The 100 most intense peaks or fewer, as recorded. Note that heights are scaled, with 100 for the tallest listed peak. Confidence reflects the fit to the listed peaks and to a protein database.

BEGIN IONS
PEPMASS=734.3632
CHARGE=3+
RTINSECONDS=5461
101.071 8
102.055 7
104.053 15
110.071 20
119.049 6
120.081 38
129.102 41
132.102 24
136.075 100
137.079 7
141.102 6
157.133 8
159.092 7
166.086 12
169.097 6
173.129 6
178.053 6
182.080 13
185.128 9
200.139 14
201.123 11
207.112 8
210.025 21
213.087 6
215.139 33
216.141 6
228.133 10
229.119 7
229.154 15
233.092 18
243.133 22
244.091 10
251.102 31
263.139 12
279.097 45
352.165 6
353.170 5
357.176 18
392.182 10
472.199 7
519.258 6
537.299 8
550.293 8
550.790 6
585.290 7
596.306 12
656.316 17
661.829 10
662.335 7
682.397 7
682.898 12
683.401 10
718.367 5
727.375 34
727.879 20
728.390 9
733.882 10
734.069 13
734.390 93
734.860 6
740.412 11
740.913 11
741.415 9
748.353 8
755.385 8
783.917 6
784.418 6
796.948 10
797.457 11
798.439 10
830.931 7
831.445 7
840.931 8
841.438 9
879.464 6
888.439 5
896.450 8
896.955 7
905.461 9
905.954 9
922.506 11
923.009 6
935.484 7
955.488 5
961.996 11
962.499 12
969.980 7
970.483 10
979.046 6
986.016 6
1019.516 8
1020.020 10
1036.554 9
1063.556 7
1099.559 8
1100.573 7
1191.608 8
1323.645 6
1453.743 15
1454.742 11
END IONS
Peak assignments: y1 +L at 132.102; y2 +M at 263.139; y5 +QAG at 519.258; y6 +H at 656.316; y7 +V at 755.385; y14 at 1453.743; y14²⁺ at 727.375; y15²⁺ +L at 783.917; y16²⁺ +N at 840.931; y17²⁺ +E at 905.461; y18²⁺ +L at 961.996; y19²⁺ +D at 1019.516; b2 +YD at 279.097; b3 +L at 392.182; b6 +ENL at 748.353; b18²⁺ at 969.980; y14-H2O²⁺ at 718.367; y17-H2O²⁺ at 896.450; a2 at 251.102; LEN internal at 357.176; DLEN internal at 472.199; immonium Q at 101.071; immonium E at 102.055; immonium M at 104.053; immonium H at 110.071; immonium Y at 136.075; immonium Y 13C at 137.079; y14²⁺ 13C at 727.879; y15²⁺ 13C at 784.418; y16²⁺ 13C at 841.438; y17-H2O²⁺ 13C at 896.955; y18²⁺ 13C at 962.499; b18²⁺ 13C at 970.483; y19²⁺ 13C at 1020.020; y14 13C at 1454.742
Leading candidate: YDLENLPASKDSIVHQAGML [probable, 90%]
Modifications: none
Chemical formula: C96H153N25O32S
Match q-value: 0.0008
Protein match: Actin-related protein 2/3 complex subunit 2 (ARPC2, O15144)
Taxon: Homo sapiens
Observed mass: 2200.068 Da
Order taken from the database: P7-I13, Q16-G18

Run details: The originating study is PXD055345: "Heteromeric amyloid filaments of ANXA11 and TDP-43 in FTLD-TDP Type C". The sample material stems from Homo sapiens. Protease used: chymotrypsin. Fragment spectra were generated by HCD and measured on Q Exactive Plus.